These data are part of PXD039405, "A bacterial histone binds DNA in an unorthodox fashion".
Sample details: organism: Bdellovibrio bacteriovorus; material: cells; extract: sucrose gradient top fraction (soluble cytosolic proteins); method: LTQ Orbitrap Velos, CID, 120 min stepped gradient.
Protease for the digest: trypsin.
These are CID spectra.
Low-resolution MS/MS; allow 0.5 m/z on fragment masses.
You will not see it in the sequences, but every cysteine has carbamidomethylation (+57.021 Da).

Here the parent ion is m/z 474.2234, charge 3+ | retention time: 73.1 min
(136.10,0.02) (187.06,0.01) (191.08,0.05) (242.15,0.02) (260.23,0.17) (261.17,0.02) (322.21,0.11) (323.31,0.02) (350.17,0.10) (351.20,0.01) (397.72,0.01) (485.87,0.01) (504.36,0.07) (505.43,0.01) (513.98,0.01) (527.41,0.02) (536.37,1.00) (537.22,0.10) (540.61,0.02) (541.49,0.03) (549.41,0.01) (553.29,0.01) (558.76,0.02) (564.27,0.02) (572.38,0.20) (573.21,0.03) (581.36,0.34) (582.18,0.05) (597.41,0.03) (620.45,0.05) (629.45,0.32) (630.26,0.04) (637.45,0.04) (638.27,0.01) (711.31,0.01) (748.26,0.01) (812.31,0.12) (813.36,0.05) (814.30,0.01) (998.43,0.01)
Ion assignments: 260.23 (y2+) | 504.36 (y4+) | 536.37 (y8++) | 629.45 (y9++) | 350.17 (b2+) | 581.36 (b8++) | 620.45 (y9-H2O++) | 572.38 (b8-H2O++) | 351.20 (b2+ 13C) | 505.43 (y4+ 13C)
Candidate: YWTM[+15.9949]YREDLK
Conf.: 0.99
Mods: oxidation on M4
Formula: C65H93N15O19S
Monoisotopic mass: 1419.6493 Da
Error: -0.6 ppm
Explained intensity: 71%
Cleavages seen: 4 of 9
Source protein: Peptide ABC transporter substrate-binding protein (B9G79_16565, A0A1Z3NDN3)
Position in protein: 343-352
Species: Bdellovibrio bacteriovorus
Observed mass: 1419.648 Da
Stretches of unproven order: T3-R6, E7-D8, L9-K10